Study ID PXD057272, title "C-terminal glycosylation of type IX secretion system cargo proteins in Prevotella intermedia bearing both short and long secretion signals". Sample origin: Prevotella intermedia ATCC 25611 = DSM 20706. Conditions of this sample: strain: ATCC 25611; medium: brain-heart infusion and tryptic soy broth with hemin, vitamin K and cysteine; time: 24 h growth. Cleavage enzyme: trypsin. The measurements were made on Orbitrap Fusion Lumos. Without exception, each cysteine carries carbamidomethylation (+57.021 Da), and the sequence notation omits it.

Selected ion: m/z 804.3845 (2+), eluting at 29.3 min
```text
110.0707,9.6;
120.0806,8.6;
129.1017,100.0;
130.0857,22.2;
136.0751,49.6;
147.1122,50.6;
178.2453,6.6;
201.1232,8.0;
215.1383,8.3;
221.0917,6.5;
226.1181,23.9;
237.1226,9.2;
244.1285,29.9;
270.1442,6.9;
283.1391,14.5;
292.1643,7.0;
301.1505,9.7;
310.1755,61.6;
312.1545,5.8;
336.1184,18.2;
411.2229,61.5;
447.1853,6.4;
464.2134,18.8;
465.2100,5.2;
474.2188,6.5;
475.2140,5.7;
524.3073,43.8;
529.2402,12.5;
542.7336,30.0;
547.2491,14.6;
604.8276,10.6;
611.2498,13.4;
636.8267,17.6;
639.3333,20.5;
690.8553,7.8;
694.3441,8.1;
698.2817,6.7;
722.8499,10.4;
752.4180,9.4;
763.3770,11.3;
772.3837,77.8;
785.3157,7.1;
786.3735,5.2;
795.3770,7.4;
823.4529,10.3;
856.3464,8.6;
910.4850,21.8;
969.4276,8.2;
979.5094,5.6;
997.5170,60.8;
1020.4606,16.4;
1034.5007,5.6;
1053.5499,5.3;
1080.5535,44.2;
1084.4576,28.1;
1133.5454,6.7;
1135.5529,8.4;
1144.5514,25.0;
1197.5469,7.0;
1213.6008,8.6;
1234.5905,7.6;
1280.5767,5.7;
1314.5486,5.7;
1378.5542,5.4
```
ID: YGDKM(+15.99)SSALDITYK
Conf.: 99%
Monoisotopic mass: 1606.7549 Da
Mass error: -0.3 ppm
Matched intensity: 85%
Cleavages seen: 13 of 13
Order not shown by the fragments: none
Fragment annotation:
- y1 +K, 147.1122
- y2 +Y, 310.1755
- y3 +T, 411.2229
- y4 +I, 524.3073
- y5 +D, 639.3333
- y6 +L, 752.4180
- y7 +A, 823.4529
- y8 +S, 910.4850
- y9 +S, 997.5170
- y10 +M(+15.99), 1144.5514
- y11²⁺ +K, 636.8267
- y12²⁺ +D, 694.3441
- y13²⁺ +G, 722.8499
- b2 +YG, 221.0917
- b3 +D, 336.1184
- b4 +K, 464.2134
- b5 +M(+15.99), 611.2498
- b6 +S, 698.2817
- b7 +S, 785.3157
- b8 +A, 856.3464
- b9 +L, 969.4276
- b10 +D, 1084.4576
- b10²⁺, 542.7336
- b11 +I, 1197.5469
- y1-H2O, 129.1017
- y1-NH3, 130.0857
- y2-H2O, 292.1643
- y9-H2O, 979.5094
- y10-CH4SO, 1080.5535
- y11-CH4SO²⁺, 604.8276
- y13-CH4SO²⁺, 690.8553
- b4-NH3, 447.1853
- b5-CH4SO, 547.2491
- b10-CH4SO, 1020.4606
- b11-CH4SO, 1133.5454
- b12-CH4SO, 1234.5905
- b12-H2O, 1280.5767
- precursor-CH4SO²⁺, 772.3837
- precursor-H2O²⁺, 795.3770
- internal IT, 215.1383
- internal DK, 244.1285
- internal GDK, 301.1505
- immonium Y, 136.0751